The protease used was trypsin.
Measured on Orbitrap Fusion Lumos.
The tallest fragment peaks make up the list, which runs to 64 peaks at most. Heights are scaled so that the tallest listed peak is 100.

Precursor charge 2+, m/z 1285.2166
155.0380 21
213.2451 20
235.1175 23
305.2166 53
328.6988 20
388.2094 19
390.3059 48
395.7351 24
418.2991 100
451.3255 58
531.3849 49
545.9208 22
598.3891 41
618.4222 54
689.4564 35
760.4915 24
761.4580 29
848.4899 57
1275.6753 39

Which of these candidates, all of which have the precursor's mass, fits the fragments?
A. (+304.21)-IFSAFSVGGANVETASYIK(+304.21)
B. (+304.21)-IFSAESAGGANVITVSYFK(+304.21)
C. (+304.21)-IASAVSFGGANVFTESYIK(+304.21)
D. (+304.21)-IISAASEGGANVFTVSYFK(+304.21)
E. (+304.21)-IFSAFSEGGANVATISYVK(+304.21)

Option D.

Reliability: secure, 99%
Assignments: 305.2166 cleaved tag | 390.3059 a1 | 418.2991 b1 | 451.3255 y1 | 531.3849 b2 | 598.3891 y2 | 618.4222 b3 | 689.4564 b4 | 760.4915 b5 | 761.4580 y3 | 848.4899 y4 | 1275.6753 b11